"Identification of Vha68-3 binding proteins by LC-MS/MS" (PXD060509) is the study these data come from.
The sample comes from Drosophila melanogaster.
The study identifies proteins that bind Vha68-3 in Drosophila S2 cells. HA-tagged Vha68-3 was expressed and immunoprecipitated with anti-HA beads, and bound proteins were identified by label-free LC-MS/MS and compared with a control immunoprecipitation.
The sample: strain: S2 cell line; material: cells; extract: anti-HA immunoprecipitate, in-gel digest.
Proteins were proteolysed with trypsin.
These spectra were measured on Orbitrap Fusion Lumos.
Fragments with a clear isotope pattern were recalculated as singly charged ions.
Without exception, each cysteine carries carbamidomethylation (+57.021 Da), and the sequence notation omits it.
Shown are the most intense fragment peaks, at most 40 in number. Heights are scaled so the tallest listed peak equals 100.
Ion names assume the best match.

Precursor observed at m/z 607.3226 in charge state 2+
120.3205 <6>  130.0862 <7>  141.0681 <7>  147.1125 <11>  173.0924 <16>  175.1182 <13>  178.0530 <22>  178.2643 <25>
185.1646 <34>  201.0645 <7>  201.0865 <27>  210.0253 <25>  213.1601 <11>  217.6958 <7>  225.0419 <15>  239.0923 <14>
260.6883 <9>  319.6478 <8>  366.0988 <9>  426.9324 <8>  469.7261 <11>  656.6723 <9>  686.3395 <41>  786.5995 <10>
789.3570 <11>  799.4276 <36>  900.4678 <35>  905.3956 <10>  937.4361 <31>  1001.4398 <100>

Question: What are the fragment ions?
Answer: y1 +R 175.12, y5 686.34, y6 +L 799.43, y7 +T 900.47, b2 +AE 201.09, a2 173.09

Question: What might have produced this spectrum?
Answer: AELTLTCLHR
Conf.: 99%

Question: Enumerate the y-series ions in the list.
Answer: y1, y5, y6 and y7.

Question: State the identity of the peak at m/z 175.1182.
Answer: That peak, m/z 175.1182, is y1: the last residue (R), charge 1+.

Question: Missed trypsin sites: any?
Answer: None were missed.